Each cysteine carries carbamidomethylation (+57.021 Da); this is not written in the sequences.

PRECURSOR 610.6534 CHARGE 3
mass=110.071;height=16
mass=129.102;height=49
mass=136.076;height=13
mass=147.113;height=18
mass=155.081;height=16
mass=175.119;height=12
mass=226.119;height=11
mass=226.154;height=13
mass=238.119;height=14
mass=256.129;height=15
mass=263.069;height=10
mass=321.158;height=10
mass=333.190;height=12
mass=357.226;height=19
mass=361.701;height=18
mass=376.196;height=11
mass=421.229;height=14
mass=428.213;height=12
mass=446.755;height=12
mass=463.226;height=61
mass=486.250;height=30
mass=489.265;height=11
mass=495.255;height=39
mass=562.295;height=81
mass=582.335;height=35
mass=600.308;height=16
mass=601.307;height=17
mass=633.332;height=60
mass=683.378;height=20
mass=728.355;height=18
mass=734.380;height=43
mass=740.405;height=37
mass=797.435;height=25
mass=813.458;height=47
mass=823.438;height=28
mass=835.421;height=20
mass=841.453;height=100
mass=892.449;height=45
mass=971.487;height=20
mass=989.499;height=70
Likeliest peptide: RLSPQTGTPGTTAVSSNR (very strong)
Chemical formula: C74H128N26O28; Calculated monoisotopic mass: 1828.9391 Da; Error: -0.4 ppm; Backbone bonds with an ion: 13 of 17; Precursor neutral mass: 1828.938 Da; Residues the ladder does not order: R1-S3, P4-Q5, S16-N17
Peak annotations:
mass=110.071;height=16 [none]
mass=129.102;height=49 [none]
mass=136.076;height=13 [none]
mass=147.113;height=18 [none]
mass=155.081;height=16 [internal PG]
mass=175.119;height=12 [y1]
mass=226.119;height=11 [internal PQ]
mass=226.154;height=13 [none]
mass=238.119;height=14 [internal GTP-H2O]
mass=256.129;height=15 [internal GTP]
mass=263.069;height=10 [none]
mass=321.158;height=10 [none]
mass=333.190;height=12 [b6-H2O²⁺]
mass=357.226;height=19 [b3]
mass=361.701;height=18 [b7-H2O²⁺]
mass=376.196;height=11 [y3]
mass=421.229;height=14 [b8²⁺]
mass=428.213;height=12 [internal PGTTA]
mass=446.755;height=12 [none]
mass=463.226;height=61 [y4]
mass=486.250;height=30 [y10-H2O²⁺]
mass=489.265;height=11 [b10-H2O²⁺]
mass=495.255;height=39 [y10²⁺]
mass=562.295;height=81 [y5]
mass=582.335;height=35 [b5]
mass=600.308;height=16 [none]
mass=601.307;height=17 [none]
mass=633.332;height=60 [y6]
mass=683.378;height=20 [b6]
mass=728.355;height=18 [none]
mass=734.380;height=43 [y7]
mass=740.405;height=37 [b7]
mass=797.435;height=25 [none]
mass=813.458;height=47 [a8]
mass=823.438;height=28 [b8-H2O]
mass=835.421;height=20 [y8]
mass=841.453;height=100 [b8]
mass=892.449;height=45 [y9]
mass=971.487;height=20 [y10-H2O]
mass=989.499;height=70 [y10]

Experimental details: Sample details: run type: standard. Fragmentation = HCD. Sample: chemically synthesised peptides.